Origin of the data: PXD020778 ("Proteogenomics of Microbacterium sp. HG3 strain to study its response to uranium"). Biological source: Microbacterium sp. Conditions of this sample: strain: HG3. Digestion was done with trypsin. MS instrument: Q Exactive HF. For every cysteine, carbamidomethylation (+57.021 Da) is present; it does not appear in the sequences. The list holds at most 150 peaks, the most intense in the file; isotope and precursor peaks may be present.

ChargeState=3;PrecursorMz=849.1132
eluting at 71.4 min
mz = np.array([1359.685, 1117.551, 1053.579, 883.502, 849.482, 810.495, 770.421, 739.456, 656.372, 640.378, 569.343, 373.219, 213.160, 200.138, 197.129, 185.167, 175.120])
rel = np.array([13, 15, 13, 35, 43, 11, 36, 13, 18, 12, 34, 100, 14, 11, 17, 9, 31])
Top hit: MAKPVIVATQM(ox)LESM(ox)INSPVPTR
Chance of being right: 99%
Theoretical neutral mass: 2544.3114 Da | Bond coverage: 11 of 22 | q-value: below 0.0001 | Neutral mass: 2544.318 Da | Stretches of unproven order: M1-I6, T9-M11, L12-E13, S14-M15, P19-V20, P21-T22
Assigned peaks:
m/z 175.12: y1
m/z 185.17: int. VI-CO
m/z 197.13: int. PV
m/z 200.14: int. AK
m/z 213.16: int. VI
m/z 373.22: y3
m/z 569.34: y5
m/z 640.38: b6
m/z 656.37: y6
m/z 739.46: b7
m/z 770.42: y7
m/z 810.50: b8
m/z 883.50: y8
m/z 1117.55: y10
m/z 1359.69: y12